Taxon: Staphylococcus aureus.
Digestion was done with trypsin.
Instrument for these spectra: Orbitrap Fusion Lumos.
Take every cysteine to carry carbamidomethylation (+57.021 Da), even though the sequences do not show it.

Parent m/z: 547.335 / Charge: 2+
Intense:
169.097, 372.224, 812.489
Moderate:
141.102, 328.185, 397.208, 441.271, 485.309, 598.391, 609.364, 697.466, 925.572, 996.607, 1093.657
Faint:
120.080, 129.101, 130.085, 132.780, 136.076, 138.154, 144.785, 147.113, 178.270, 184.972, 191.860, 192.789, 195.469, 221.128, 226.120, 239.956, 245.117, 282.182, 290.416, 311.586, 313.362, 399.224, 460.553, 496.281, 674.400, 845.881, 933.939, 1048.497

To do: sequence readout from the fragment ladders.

The neutral mass calculated from the precursor m/z 547.335 and charge 2+ is 1092.655 Da.

y-ion ladder, read starting at the C-terminus, from H2O plus a proton (19.018):
y1 147.113: +128.095 = K
y? 372.224: +225.111 = a gap consistent with P + Q
y? 485.309: +113.085 = L/I
y? 598.391: +113.082 = L/I
y? 697.466: +99.075 = V
y? 812.489: +115.023 = D
y? 925.572: +113.083 = L/I
y? 996.607: +71.035 = A
Delta mass, final y ion to intact peptide (MH+): 97.06 = P

Reading from the N-terminal end, the b series starts at a proton (1.007):
b2 169.097: +168.090 = a gap consistent with A + P
b3 282.182: +113.085 = L/I
b4 397.208: +115.026 = D
b5 496.281: +99.073 = V
b6 609.364: +113.083 = L/I

From these steps alone: PALDVLL[gap 225.111]K. Each L may be isoleucine.

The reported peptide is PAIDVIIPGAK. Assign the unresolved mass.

PGA weighs 225.111, for the gap of 225.111.
The whole peptide comes to 1092.654 Da, against 1092.655 measured.

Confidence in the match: 0.99
Fragment annotation: y1 147.113, y4 372.224, y5 485.309, y6 598.391, y7 697.466, y8 812.489, y9 925.572, y10 996.607, b2 169.097, b3 282.182, b4 397.208, b5 496.281, b6 609.364, y1-18 129.101, y1-17 130.085, a2 141.102, p 1093.657, int. PGA 226.120, int. IDV 328.185, int. AIDV 399.224, int. IDVI 441.271